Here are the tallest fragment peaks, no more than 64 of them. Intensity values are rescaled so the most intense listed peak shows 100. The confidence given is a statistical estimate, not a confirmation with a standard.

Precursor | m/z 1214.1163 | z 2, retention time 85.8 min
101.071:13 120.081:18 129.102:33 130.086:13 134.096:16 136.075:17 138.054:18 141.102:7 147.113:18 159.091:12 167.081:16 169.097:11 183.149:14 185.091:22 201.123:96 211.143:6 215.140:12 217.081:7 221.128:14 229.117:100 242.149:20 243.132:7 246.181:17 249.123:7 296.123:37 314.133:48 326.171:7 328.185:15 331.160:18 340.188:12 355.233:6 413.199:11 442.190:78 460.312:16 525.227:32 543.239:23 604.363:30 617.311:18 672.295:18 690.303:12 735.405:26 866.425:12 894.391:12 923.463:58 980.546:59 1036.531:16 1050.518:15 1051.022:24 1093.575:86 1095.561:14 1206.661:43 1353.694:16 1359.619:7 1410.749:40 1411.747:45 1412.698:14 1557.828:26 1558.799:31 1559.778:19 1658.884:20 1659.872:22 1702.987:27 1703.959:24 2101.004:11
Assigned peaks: imm. Q = 101.07, imm. F = 120.08, y1-H2O = 129.10, y1-NH3 = 130.09, y1 = 147.11, int. PS-H2O = 167.08, int. PS = 185.09, a2 = 201.12, int. TI = 215.14, int. SE = 217.08, int. TF-CO = 221.13, b2 = 229.12, y2 = 246.18, int. TF = 249.12, int. PSE-H2O = 296.12, int. PSE = 314.13, b3 = 328.19, int. VPSE = 413.20, int. PSEQ = 442.19, y4 = 460.31, int. PSEQT = 543.24, y6 = 604.36, int. PSEQTF = 690.30, y7 = 735.41, y9 = 923.46, y20^2 = 1050.52, y20^2+i = 1051.02, y11 = 1093.58, y12 = 1206.66, y14 = 1410.75, y14+i = 1411.75, y15 = 1557.83, y16 = 1658.88
Putative IDs:
1) DIVPSEQTFGFLGLGMMGSTIVK (confidence 99%)
PTMs: none
Calculated mass: 2426.2226 Da
Precursor error: -1.9 ppm
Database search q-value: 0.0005
Species: Drosophila melanogaster
Observed mass: 2426.218 Da

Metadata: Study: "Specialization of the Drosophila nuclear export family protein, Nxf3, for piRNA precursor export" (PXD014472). This one is from Drosophila melanogaster. Recorded for this sample: strain: w1118; material: ovary; genotype: wild type (control); time: 3-5 days old; treatment: Nxf3 immunoprecipitation; extract: anti-Nxf3 immunoprecipitate, on-bead trypsin digest. Protein digestion was performed with trypsin. Data were collected with HCD fragmentation on Q Exactive HF.